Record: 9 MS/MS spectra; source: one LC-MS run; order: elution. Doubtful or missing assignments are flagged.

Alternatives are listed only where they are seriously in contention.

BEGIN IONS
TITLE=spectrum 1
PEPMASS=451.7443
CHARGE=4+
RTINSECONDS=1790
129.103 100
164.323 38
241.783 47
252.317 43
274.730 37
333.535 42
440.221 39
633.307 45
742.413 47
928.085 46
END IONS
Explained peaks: {"633.31": "y5"}
Peptide call: KIAKLNIEM[Oxidation]NALC[Carbamidomethyl]NR (0.30) / anything else (0.70)

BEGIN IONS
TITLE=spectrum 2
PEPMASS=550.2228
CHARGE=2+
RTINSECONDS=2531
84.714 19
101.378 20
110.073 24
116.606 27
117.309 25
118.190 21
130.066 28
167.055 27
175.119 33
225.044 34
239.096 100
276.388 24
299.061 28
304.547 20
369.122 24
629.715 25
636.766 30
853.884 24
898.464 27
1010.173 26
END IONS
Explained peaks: -
Peptide call: no peptide assigned

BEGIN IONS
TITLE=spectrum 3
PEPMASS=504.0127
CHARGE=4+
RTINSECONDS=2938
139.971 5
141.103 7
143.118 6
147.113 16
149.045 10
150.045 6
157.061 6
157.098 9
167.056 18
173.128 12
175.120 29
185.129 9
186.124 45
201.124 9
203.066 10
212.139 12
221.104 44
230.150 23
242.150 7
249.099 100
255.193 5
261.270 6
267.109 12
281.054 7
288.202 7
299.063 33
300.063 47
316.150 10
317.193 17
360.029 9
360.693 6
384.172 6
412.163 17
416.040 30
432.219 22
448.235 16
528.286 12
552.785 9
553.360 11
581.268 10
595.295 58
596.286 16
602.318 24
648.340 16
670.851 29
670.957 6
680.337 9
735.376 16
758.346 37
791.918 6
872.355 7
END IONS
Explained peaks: -
Peptide call: unknown

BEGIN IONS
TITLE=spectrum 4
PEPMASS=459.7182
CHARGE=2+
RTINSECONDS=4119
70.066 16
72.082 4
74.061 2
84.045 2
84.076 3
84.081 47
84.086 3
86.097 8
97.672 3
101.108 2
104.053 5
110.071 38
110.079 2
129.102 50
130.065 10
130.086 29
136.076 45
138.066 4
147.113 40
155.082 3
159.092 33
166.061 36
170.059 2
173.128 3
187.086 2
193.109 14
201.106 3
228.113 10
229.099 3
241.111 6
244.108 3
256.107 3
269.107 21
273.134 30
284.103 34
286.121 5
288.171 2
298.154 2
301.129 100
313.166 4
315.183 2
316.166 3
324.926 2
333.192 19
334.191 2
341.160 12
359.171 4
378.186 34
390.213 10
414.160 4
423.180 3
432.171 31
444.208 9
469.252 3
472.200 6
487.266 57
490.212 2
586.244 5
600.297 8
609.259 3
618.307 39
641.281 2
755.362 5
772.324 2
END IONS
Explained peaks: -
Peptide call: no peptide assigned

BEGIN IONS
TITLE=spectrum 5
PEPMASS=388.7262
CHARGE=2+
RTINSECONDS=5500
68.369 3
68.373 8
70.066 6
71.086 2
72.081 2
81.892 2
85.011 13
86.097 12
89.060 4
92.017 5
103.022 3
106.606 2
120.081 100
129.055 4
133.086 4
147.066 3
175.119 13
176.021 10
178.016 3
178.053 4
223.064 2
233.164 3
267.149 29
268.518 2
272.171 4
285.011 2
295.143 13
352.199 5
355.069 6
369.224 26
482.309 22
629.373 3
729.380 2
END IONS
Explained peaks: -
Peptide call: unidentified

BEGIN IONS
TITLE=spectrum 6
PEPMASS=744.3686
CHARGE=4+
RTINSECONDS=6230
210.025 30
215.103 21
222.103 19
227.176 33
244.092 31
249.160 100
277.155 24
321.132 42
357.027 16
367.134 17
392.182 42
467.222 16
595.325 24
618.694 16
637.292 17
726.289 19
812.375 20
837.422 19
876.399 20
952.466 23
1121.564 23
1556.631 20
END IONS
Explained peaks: -
Peptide call: unidentified

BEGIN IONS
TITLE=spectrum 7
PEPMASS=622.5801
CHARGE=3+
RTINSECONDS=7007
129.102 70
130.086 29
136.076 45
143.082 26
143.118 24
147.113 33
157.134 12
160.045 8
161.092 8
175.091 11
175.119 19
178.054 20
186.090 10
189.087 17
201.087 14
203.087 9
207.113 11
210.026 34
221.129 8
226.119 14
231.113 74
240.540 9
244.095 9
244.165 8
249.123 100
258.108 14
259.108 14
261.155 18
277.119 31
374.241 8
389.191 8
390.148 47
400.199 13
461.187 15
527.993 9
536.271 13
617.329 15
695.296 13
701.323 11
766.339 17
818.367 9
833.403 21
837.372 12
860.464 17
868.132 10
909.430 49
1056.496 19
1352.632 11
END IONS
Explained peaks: -
Peptide call: no confident match

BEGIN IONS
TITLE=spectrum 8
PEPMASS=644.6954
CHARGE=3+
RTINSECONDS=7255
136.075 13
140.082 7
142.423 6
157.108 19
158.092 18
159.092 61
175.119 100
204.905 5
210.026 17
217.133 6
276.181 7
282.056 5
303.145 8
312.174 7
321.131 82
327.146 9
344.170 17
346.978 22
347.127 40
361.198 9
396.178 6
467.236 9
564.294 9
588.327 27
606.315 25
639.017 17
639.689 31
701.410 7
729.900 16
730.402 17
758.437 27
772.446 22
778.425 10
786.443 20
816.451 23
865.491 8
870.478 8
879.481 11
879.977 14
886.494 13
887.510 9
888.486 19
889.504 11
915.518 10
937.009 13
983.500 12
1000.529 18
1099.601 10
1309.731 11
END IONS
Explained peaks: -
Peptide call: unidentified

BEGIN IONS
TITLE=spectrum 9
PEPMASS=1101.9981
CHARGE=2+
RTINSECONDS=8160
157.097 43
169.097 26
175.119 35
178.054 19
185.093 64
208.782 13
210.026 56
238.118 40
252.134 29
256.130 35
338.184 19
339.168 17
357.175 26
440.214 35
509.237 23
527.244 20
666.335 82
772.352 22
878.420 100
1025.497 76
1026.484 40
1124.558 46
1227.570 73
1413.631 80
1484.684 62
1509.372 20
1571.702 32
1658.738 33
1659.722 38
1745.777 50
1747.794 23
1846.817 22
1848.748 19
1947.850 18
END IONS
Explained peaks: -
Peptide call: no peptide assigned

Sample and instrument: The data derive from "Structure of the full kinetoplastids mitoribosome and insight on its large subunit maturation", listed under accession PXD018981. Species listed for the study: Leishmania tarentolae and Trypanosoma cruzi cruzi. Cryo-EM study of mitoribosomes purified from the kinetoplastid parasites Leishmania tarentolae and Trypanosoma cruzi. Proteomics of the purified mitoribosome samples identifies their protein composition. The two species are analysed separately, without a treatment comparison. For digestion, trypsin was used. MS instrument: Q Exactive.